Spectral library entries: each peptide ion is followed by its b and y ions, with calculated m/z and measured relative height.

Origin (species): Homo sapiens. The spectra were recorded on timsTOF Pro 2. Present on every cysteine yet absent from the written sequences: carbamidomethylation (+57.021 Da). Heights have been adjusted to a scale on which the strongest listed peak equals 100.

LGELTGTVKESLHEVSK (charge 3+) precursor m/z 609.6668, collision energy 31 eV
```text
• 300.16   35 b3
• 413.24   29 b4
• 462.26   4 y4
• 571.31   8 b6
• 578.32   28 y10(2+)
• 599.31   24 y5
• 628.85   37 y11(2+)
• 657.36   73 y12(2+)
• 672.36   28 b7
• 707.88   78 y13(2+)
• 747.89   34 b14(2+)
• 764.42   29 y14(2+)
• 771.42   40 b8
• 799.43   30 y7
• 828.94   62 y15(2+)
• 857.45   100 y16(2+)
• 928.47   26 y8
• 1028.56   23 b10
• 1056.57   20 y9
• 1256.68   25 y11
```

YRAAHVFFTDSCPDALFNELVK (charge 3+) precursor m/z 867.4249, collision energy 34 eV
```text
• 349.69   11 b6(2+)
• 423.22   86 b7(2+)
• 488.31   42 y4
• 496.76   21 b8(2+)
• 547.28   61 b9(2+)
• 573.31   51 y10(2+)
• 599.30   47 b5
• 602.35   69 y5
• 604.80   87 b10(2+)
• 648.31   65 b11(2+)
• 653.33   67 y11(2+)
• 696.85   56 y12(2+)
• 698.37   37 b6
• 728.33   88 b12(2+)
• 749.42   41 y6
• 834.37   37 b14(2+)
• 845.44   67 b7
• 862.50   49 y7
• 869.89   13 b15(2+)
• 926.43   50 b16(2+)
• 933.54   6 y8
• 992.51   30 b8
• 999.96   72 b17(2+)
• 1001.48   29 y17(2+)
• 1048.57   100 y9
• 1056.98   6 b18(2+)
• 1145.62   42 y10
• 1227.58   52 b21(2+)
• 1295.62   23 b11
• 1305.65   29 y11
• 1392.68   5 y12
• 1455.65   48 b12
• 1507.71   32 y13
```

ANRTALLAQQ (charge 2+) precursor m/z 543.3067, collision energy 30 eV
```text
• 275.14   24 y2
• 342.19   23 b3
• 346.17   100 y3
• 443.24   28 b4
• 459.26   18 y4
• 514.27   7 b5
• 572.34   13 y5
• 627.36   39 b6
• 740.44   81 b7
• 744.43   22 y7
• 811.48   74 b8
• 939.54   53 b9
```

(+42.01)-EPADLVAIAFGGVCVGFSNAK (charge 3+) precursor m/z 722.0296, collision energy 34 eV
```text
• 667.33   7 b6
• 722.38   90 y7
• 798.91   77 y16(2+)
• 882.41   49 y8
• 948.49   93 y19(2+)
• 997.01   79 y20(2+)
• 1126.58   100 b11
```

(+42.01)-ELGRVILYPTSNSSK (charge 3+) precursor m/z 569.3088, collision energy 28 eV
```text
• 342.17   67 b3
• 442.21   62 y8(2+)
• 555.30   100 y10(2+)
• 623.30   45 y6
• 636.35   38 b11(2+)
• 682.88   84 y12(2+)
• 767.93   51 y14(2+)
• 780.41   63 b14(2+)
• 996.50   31 y9
```

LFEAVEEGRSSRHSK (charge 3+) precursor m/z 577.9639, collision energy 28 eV
```text
• 261.16   17 b2
• 371.20   10 y3
• 390.20   13 b3
• 457.75   21 y8(2+)
• 461.24   4 b4
• 586.79   1 y10(2+)
• 603.29   13 b11(2+)
• 636.33   31 y11(2+)
• 671.84   50 y12(2+)
• 689.35   19 b6
• 701.37   14 y6
• 736.37   100 y13(2+)
• 793.39   18 b14(2+)
• 809.90   33 y14(2+)
```

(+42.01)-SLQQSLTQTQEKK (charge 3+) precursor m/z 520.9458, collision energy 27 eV
```text
• 371.19   67 b3
• 381.21   100 y6(2+)
• 488.28   48 y8(2+)
• 499.25   47 b4
• 595.82   48 y10(2+)
• 659.85   73 y11(2+)
• 707.86   50 b12(2+)
• 800.41   56 b7
• 862.46   31 y7
• 1190.64   23 y10
```

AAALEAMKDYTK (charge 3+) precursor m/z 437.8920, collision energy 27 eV
```text
• 248.16   40 y2
• 411.22   44 y3
• 456.25   52 b5
• 493.24   39 y8(2+)
• 526.25   60 y4
• 549.78   71 y9(2+)
• 585.30   61 y10(2+)
• 620.82   58 y11(2+)
• 654.35   60 y5
• 785.39   60 y6
• 856.42   60 y7
• 985.47   100 y8
```